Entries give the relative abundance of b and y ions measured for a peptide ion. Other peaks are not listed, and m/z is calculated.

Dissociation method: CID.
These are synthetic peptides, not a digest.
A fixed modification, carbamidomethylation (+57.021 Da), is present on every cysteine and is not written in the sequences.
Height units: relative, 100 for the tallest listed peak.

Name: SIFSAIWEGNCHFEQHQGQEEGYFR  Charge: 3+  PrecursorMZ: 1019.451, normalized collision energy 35
322.187[1] = y2
336.161[1] = y5^2
348.192[2] = b3
435.224[1] = b4
485.251[2] = y3
493.222[1] = y8^2
506.261[3] = b5
542.272[8] = y4
557.252[12] = y9^2
619.345[3] = b6
625.781[4] = y10^2
671.315[21] = y5
754.332[4] = y12^2
775.348[7] = b13^2
800.357[9] = y6
805.424[5] = b7
827.866[8] = y13^2
896.395[14] = y14^2
903.899[16] = b15^2
928.416[7] = y7
934.467[6] = b8
972.428[6] = b16^2
976.411[12] = y15^2
985.437[12] = y8
991.488[16] = b9
1033.432[8] = y16^2
1036.458[5] = b17^2
1061.943[51] = y17^2
1105.531[3] = b10
1113.496[5] = y9
1126.464[39] = y18^2
1128.998[4] = b19^2
1219.504[100] = y19^2
1250.555[8] = y10
1258.040[5] = b21^2
1265.562[2] = b11
1276.046[51] = y20^2
1286.551[1] = b22^2
1311.564[14] = y21^2
1355.080[19] = y22^2
1368.083[3] = b23^2
1378.613[3] = y11
1402.621[3] = b12
1428.615[21] = y23^2
1507.656[2] = y12
1549.689[1] = b13
1654.724[1] = y13
1678.732[2] = b14
1806.790[3] = b15
1943.849[1] = b16
1951.814[1] = y15

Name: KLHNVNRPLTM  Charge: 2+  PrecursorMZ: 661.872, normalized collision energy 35
242.186[2] = b2
251.106[7] = y2
309.176[1] = y5^2
364.190[1] = y3
366.197[1] = y6^2
379.245[6] = b3
431.754[1] = b7^2
461.243[7] = y4
472.753[1] = y8^2
480.280[1] = b8^2
493.288[2] = b4
536.822[13] = b9^2
541.282[100] = y9^2
587.346[23] = b10^2
592.357[7] = b5
597.824[22] = y10^2
617.344[7] = y5
706.399[3] = b6
731.387[27] = y6
830.455[24] = y7
862.501[14] = b7
944.498[47] = y8
959.553[1] = b8
1072.637[2] = b9
1081.557[15] = y9
1173.685[1] = b10
1194.641[5] = y10

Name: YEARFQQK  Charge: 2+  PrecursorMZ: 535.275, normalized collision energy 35
275.171[3] = y2
293.113[12] = b2
334.164[1] = b5^2
353.703[1] = y5^2
364.150[2] = b3
389.222[100] = y6^2
398.193[3] = b6^2
403.230[2] = y3
453.743[13] = y7^2
462.222[4] = b7^2
520.251[20] = b4
550.298[6] = y4
667.320[8] = b5
706.399[4] = y5
777.437[21] = y6
795.378[32] = b6
906.479[4] = y7
923.437[33] = b7

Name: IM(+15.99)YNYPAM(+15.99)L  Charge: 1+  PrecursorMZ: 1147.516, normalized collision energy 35
350.174[1] = y3
424.190[2] = b3
447.227[100] = y4
538.233[5] = b4
610.291[33] = y5
701.296[52] = b5
724.333[9] = y6
798.349[3] = b6
869.386[11] = b7
887.397[27] = y7
1016.422[38] = b8
1034.432[2] = y8

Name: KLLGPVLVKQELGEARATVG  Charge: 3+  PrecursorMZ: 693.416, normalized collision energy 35
242.186[3] = b2
252.150[1] = y5^2
255.176[1] = b5^2
276.155[1] = y3
347.193[1] = y4
352.190[1] = y7^2
355.270[6] = b3
361.252[1] = b7^2
380.701[1] = y8^2
412.292[6] = b4
437.243[1] = y9^2
474.834[1] = b9^2
503.294[6] = y5
509.345[2] = b5
538.863[5] = b10^2
565.794[3] = y11^2
574.331[21] = y6
603.384[14] = b11^2
608.413[9] = b6
629.841[21] = y12^2
659.926[35] = b12^2
679.375[9] = y13^2
688.437[1] = b13^2
703.373[10] = y7
721.497[11] = b7
735.917[5] = y14^2
752.958[11] = b14^2
760.395[62] = y8
785.452[3] = y15^2
788.477[4] = b15^2
820.565[31] = b8
833.978[31] = y16^2
862.489[52] = y17^2
866.528[6] = b16^2
873.479[35] = y9
902.046[4] = b17^2
919.031[100] = y18^2
948.660[16] = b9
952.570[16] = b18^2
975.573[82] = y19^2
1002.104[1] = b19^2
1002.521[20] = y10
1076.719[1] = b10
1130.580[12] = y11
1205.762[1] = b11
1258.675[6] = y12
1318.846[1] = b12
1357.743[2] = y13
1375.867[1] = b13
1470.828[1] = y14
1504.910[1] = b14
1569.896[1] = y15
1575.947[1] = b15

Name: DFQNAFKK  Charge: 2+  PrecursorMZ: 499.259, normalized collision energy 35
147.113[7] = y1
247.160[1] = y4^2
263.103[13] = b2
275.208[8] = y2
304.182[1] = y5^2
368.211[9] = y6^2
391.161[6] = b3
422.276[14] = y3
441.745[100] = y7^2
493.313[12] = y4
505.204[1] = b4
576.241[17] = b5
607.356[44] = y5
723.310[14] = b6
735.415[47] = y6
851.405[3] = b7
882.483[1] = y7

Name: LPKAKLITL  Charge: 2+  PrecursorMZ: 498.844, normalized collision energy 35
205.642[1] = b4^2
211.144[7] = b2
233.150[15] = y2
294.210[1] = y5^2
326.231[1] = b6^2
339.239[8] = b3
346.234[1] = y3
393.776[46] = y7^2
410.276[8] = b4
433.297[40] = b8^2
442.302[100] = y8^2
459.318[2] = y4
538.371[4] = b5
587.413[4] = y5
651.455[5] = b6
658.450[15] = y6
764.539[22] = b7
786.545[18] = y7
865.587[4] = b8
883.598[5] = y8

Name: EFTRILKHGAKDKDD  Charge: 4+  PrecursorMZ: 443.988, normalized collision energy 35
134.045[9] = y1
189.087[1] = y3^2
207.434[1] = y5^3
231.113[15] = y6^3
246.600[1] = y4^2
249.072[14] = y2
250.121[2] = y7^3
277.118[1] = b2
295.807[8] = y8^3
296.848[3] = b7^3
310.648[12] = y5^2
324.179[1] = b5^2
338.505[2] = y9^3
346.167[100] = y6^2
361.542[7] = b9^3
374.677[20] = y7^2
376.200[9] = y10^3
377.167[32] = y3
378.166[10] = b3
380.721[5] = b6^2
385.221[6] = b10^3
413.895[15] = y11^3
427.919[11] = b11^3
443.207[3] = y8^2
444.769[1] = b7^2
465.928[20] = y12^3
466.261[20] = b12^3
492.194[20] = y4
499.611[39] = y13^3
507.254[51] = y9^2
508.960[15] = b13^3
513.298[1] = b8^2
534.267[17] = b4
547.302[40] = b14^3
548.634[8] = y14^3
563.796[21] = y10^2
577.327[2] = b10^2
620.289[15] = y5
620.338[15] = y11^2
641.375[2] = b11^2
647.351[1] = b5
691.326[2] = y6
698.389[1] = y12^2
698.888[1] = b12^2
748.347[5] = y7
760.435[1] = b6
762.936[1] = b13^2
820.449[1] = b14^2
885.406[2] = y8
888.530[1] = b7

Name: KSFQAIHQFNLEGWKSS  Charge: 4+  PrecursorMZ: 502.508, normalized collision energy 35
161.092[1] = y3^2
182.105[1] = b3^2
193.082[1] = y2
216.134[1] = b2
246.134[1] = b4^2
254.132[1] = y4^2
271.485[1] = b7^3
281.653[1] = b5^2
282.642[8] = y5^2
314.171[1] = b8^3
321.177[4] = y3
338.195[5] = b6^2
347.164[3] = y6^2
363.194[1] = b9^3
363.203[1] = b3
401.209[11] = b10^3
403.706[6] = y7^2
470.754[4] = b8^2
482.577[71] = y12^3
491.261[7] = b4
506.256[1] = y13^3
507.256[2] = y4
534.261[1] = y9^2
544.288[42] = b9^2
562.298[1] = b5
562.951[3] = b14^3
564.278[73] = y5
597.965[1] = y15^3
598.291[1] = y10^2
601.309[44] = b10^2
605.649[1] = b15^3
626.976[2] = y16^3
634.660[6] = b16^3
657.851[100] = b11^2
675.382[7] = b6
693.320[15] = y6
722.373[15] = b12^2
723.362[5] = y12^2
750.883[3] = b13^2
806.404[1] = y7
812.441[1] = b7
822.910[1] = y14^2
843.923[1] = b14^2
896.444[1] = y15^2
920.447[1] = y8
940.500[1] = b8
1067.516[1] = y9